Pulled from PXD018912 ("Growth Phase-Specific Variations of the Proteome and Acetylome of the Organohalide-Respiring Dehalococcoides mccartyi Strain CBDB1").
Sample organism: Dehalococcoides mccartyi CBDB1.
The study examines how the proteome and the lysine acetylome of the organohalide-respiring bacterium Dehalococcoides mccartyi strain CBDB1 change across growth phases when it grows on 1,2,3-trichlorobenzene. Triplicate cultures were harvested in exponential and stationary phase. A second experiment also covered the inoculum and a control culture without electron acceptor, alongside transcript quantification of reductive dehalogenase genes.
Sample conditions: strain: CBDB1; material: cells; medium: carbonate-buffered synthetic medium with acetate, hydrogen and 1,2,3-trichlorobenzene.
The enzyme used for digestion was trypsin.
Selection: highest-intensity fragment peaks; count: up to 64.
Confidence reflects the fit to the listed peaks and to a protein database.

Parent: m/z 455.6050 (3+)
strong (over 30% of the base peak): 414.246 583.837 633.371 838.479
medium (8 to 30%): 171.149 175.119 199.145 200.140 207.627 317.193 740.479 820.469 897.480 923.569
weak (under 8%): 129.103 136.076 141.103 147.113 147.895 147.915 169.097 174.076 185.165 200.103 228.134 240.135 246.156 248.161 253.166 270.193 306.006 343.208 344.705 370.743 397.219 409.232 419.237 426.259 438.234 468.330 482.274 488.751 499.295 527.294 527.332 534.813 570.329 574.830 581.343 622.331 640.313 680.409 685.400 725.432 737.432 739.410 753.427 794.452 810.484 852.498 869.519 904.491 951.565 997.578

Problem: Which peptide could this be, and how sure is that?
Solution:
  VVLRPDGTIPAAR, 99%

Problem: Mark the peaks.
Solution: y1 175.119, y2 246.156, y3 317.193, y4 414.246, y4++ 207.627, y5 527.332, y7 685.400, y9 897.480, y10++ 527.294, y11++ 583.837, y12++ 633.371, b2 199.145, b4 468.330, b6 680.409, b7 737.432, b8 838.479, b9 951.565, y4-NH3 397.219, y11-H2O++ 574.830, b8-H2O 820.469, a2 171.149, a8 810.484, a9 923.569, internal-PA-CO 141.103, internal-PA 169.097, internal-PAA 240.135, internal-LR 270.193, internal-LRPD 482.274

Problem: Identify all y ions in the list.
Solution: y1, y2, y3, y4, y5, y7, y9, y10, y11 and y12.

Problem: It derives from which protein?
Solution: ATP phosphoribosyltransferase regulatory subunit (hisZ, Q3ZXL5), residues 77 to 89.

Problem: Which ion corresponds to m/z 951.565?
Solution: Peak m/z 951.565 -> b9: the first 9 residues (VVLRPDGTI), charge 1+.

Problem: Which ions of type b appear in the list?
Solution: b2, b4, b6, b7, b8 and b9.